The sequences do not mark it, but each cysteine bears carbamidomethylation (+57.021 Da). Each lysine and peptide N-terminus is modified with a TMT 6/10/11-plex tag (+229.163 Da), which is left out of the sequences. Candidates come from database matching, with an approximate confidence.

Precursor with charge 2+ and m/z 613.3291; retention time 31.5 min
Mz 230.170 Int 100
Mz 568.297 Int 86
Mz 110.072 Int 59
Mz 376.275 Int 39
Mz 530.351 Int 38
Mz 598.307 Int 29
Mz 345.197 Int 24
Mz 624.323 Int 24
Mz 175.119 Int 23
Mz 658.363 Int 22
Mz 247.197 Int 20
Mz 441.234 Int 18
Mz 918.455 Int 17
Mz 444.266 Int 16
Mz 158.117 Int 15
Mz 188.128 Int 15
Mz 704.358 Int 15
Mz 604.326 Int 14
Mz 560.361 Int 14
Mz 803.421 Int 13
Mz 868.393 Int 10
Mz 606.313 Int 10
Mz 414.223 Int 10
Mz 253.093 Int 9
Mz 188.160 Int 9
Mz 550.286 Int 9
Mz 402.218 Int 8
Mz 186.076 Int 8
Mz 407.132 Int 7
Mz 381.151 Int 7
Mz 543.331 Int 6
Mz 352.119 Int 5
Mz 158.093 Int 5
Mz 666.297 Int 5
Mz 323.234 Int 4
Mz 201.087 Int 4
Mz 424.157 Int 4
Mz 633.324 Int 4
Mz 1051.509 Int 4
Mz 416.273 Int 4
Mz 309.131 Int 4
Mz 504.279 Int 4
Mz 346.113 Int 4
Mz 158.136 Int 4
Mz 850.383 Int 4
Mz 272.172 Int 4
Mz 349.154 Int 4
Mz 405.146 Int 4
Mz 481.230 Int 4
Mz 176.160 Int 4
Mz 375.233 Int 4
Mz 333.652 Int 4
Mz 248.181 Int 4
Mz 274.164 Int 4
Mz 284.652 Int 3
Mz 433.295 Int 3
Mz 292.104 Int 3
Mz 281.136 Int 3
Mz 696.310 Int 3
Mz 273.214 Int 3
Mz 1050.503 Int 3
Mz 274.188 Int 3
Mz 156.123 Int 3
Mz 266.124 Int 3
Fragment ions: 230.170 -> cleaved tag, 376.275 -> y1, 530.351 -> y3, 345.197 -> b1, 441.234 -> y6²⁺, 444.266 -> b2, 604.326 -> precursor-H2O²⁺, 543.331 -> b3, 352.119 -> internal VVD[+37.9469], 666.297 -> y4-NH3, 416.273 -> a2, 850.383 -> b6, 333.652 -> y4-NH3²⁺, 433.295 -> y2, 696.310 -> b4
Peptide: DVVDPGK with a calcium ion in place of two protons (+37.947 Da); the site is not settled
Est. probability: 0.90
Other possibilities: n/a
Protein: Filamin-C (Flnc, Q8VHX6)
Residues: 1440-1446
Observed mass: 1224.644 Da

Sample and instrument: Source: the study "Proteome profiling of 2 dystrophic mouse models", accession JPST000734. Material from Mus musculus was analysed. The sample: strain: C57BL/6 background; material: tibialis anterior muscle; health: mixed: healthy and Duchenne muscular dystrophy models; time: 16 weeks of age; multiplexed genotypes: wild type, mdx, mdx52 (3 mice each); fraction: IEF fraction 21. Protein cleavage by trypsin. Fragmentation: HCD; instrument: Q Exactive.